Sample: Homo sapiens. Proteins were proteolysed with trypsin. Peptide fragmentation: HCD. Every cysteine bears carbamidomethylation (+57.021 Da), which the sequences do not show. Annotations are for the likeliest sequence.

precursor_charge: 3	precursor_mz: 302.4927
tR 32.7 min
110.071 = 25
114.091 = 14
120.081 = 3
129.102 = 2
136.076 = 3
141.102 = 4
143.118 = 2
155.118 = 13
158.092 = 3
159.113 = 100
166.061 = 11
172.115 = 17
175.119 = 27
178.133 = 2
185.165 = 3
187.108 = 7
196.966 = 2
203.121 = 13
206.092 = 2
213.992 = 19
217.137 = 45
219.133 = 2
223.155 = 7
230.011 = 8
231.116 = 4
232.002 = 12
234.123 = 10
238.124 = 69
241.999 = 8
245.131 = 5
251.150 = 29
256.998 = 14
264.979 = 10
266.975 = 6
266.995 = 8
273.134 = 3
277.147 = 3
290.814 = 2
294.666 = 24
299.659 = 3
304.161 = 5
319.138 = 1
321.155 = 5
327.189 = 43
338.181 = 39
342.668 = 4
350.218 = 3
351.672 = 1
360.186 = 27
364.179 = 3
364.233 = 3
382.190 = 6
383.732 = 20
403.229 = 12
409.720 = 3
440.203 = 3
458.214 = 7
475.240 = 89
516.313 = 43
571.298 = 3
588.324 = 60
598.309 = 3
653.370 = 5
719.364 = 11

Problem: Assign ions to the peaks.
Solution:
175.119	y1
338.181	y2
475.240	y3
238.124	y3²⁺
588.324	y4
294.666	y4²⁺
719.364	y5
360.186	y5²⁺
409.720	y6²⁺
187.108	b2
158.092	y1-NH3
321.155	y2-NH3
458.214	y3-NH3
571.298	y4-NH3
351.672	y5-NH3²⁺
159.113	a2
203.121	internal-VM-CO
217.137	internal-ML-CO
223.155	internal-LH-CO
231.116	internal-VM
245.131	internal-ML
251.150	internal-LH
382.190	internal-MLH
110.071	H immonium
136.076	Y immonium

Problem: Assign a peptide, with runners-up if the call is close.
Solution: SVMLHYR (almost certain)

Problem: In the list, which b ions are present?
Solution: b2.

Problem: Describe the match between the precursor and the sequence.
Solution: The error is -2.9 ppm, given a calculated m/z of 302.4936.